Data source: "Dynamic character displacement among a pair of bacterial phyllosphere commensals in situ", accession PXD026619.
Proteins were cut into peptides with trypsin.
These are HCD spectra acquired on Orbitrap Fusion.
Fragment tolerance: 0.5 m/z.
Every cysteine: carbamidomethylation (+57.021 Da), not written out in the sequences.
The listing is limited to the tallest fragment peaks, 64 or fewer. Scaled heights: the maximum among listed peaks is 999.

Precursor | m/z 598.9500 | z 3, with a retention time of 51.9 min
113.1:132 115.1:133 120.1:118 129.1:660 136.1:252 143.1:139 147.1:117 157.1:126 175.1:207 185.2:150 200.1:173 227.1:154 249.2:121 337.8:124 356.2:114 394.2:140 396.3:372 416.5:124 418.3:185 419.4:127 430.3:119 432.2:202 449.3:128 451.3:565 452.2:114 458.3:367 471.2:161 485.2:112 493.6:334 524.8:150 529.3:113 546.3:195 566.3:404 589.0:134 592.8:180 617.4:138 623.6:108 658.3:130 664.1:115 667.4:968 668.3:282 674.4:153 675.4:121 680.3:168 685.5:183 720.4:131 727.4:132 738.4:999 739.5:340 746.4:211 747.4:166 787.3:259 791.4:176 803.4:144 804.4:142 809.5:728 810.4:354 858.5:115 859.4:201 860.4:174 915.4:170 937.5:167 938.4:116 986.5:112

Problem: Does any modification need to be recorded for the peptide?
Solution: No reportable modification.

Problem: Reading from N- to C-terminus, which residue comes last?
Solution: Arginine, symbol R.

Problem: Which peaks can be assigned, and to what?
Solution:
mz,ion
175.1,y1
451.3,y3
566.3,y4
667.4,y5
738.4,y6
809.5,y7
937.5,y9
432.2,b4
658.3,b6
787.3,b7
394.2,b7^2
858.5,b8
915.4,b9
458.3,b9^2
986.5,b10
493.6,b10^2
791.4,y7-H2O
529.3,b5 or b11^2
136.1,Y immonium
452.2,y3+i
668.3,y5+i
739.5,y6+i
810.4,y7+i
938.4,y9+i

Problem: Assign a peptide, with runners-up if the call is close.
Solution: GMKDPEEAGAAATDYLR
Confidence: confident

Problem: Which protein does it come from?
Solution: Acyl-CoA dehydrogenase C-terminal domain-containing protein (N4G62_05450, A0ABU5LP38, Sphingomonas sanguinis), residues 510 to 526; number of other genes with the same peptide: 4.